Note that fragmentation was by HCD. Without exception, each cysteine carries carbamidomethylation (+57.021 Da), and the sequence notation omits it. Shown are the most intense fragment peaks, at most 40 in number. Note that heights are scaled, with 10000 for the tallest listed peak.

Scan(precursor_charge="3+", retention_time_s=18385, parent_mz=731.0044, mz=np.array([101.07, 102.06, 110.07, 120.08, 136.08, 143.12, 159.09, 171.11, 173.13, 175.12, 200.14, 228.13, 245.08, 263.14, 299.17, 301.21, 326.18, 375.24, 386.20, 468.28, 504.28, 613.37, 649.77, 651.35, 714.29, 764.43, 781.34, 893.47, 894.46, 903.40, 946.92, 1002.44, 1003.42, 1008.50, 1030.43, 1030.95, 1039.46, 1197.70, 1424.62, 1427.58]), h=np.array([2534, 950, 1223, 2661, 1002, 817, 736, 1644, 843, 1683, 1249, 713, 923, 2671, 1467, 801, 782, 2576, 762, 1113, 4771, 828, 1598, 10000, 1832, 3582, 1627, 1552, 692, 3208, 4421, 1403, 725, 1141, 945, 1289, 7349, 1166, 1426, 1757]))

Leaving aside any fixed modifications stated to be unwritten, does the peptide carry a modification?
No reportable modification.

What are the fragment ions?
175.12: y1 | 375.24: y3 | 504.28: y4 | 651.35: y5 | 326.18: y5²⁺ | 764.43: y6 | 893.47: y7 | 1008.50: y8 | 1424.62: y12 | 781.34: y13²⁺ | 903.40: y15²⁺ | 946.92: y16²⁺ | 1039.46: y18²⁺ | 171.11: b2 | 299.17: b3 | 386.20: b4 | 649.77: b12²⁺ | 1427.58: b13 | 714.29: b13²⁺ | 1002.44: y17-NH3²⁺ | 1030.95: y18-NH3²⁺ | 143.12: a2 | 245.08: internal DE | 101.07: immonium Q | 102.06: immonium E | 110.07: immonium H | 120.08: immonium F

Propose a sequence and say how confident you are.
- IGQSPFHGDDEDELFESIR	99%

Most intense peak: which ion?
It is y5 at m/z 651.35: the last 5 residues (FESIR), charge 1+.

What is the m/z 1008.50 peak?
m/z 1008.50 is labelled y8, which refers to the last 8 residues (DELFESIR), charge 1+.

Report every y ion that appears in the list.
y1, y3, y4, y5, y6, y7, y8, y12, y13, y15, y16 and y18.